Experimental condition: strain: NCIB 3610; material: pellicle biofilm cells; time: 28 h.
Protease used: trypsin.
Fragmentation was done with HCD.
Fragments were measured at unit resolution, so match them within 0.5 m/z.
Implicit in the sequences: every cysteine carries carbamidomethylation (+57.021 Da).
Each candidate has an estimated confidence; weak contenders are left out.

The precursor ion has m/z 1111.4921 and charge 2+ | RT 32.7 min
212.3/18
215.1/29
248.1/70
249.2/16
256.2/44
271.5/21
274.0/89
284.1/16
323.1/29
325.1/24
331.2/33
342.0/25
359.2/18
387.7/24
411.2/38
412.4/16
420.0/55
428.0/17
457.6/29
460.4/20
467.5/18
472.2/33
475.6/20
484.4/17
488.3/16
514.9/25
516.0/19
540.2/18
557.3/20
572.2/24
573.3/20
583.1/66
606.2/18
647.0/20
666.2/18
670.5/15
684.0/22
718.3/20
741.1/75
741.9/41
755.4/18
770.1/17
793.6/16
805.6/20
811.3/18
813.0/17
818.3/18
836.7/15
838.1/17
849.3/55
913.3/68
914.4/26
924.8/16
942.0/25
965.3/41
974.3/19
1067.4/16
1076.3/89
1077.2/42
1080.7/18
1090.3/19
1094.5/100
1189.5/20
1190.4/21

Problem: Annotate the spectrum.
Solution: 274.0 -> b3 | 1076.3 -> y10 | 741.1 -> y7 | 248.1 -> y2 | 913.3 -> y9 | 583.1 -> y5 | 420.0 -> y4 | 1077.2 -> y10 isotope | 741.9 -> y7 isotope | 914.4 -> y9 isotope | 1189.5 -> y11 | 818.3 -> b8 | 666.2 -> y6-H2O

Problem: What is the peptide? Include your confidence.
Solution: GDTISENTTNLYGDGTYGDTK
Estimated confidence: near certain, 99%

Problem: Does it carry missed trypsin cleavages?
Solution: No, none.